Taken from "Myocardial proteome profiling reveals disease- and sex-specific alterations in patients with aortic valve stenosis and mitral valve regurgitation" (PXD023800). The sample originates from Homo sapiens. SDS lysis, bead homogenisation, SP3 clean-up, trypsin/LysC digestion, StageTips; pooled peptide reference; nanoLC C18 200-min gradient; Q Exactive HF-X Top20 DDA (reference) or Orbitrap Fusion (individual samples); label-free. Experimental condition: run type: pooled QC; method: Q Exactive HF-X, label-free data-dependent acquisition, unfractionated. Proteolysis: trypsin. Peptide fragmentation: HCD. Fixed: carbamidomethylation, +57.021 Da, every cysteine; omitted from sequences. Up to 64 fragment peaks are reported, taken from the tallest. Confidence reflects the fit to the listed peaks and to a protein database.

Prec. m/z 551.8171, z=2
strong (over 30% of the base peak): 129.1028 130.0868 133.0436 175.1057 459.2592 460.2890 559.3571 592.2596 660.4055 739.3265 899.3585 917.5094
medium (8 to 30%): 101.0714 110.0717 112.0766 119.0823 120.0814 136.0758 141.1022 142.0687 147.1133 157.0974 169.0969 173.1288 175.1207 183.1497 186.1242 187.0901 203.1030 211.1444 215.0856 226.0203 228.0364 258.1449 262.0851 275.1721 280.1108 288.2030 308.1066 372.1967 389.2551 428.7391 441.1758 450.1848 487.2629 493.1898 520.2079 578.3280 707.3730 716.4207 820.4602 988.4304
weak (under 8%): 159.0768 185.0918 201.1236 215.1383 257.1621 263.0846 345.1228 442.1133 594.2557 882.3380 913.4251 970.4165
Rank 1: GKPLEVNFAK (firm)
Modified residues: none
Molecular formula: C51H83N13O14
Calculated monoisotopic mass: 1101.6182 Da
Matched intensity: 31%
Cleavages seen: 5 of 9
Protein: Laminin subunit alpha-2 (LAMA2, P24043)
Residues: 3098-3107
Organism: Homo sapiens
Neutral mass: 1101.620 Da
Peptide ends: one end was not made by the enzyme
Residues whose order the peaks leave open: G1-K2, V6-A9
Peak assignments: immonium F = 120.0814 | y1-H2O = 129.1028 | y1-NH3 = 130.0868 | y1 = 147.1133 | b2-NH3 = 169.0969 | b2 = 186.1242 | y2-NH3 = 201.1236 | y8++ = 459.2592 | y5 = 578.3280 | y6 = 707.3730 | y7 = 820.4602 | y8 = 917.5094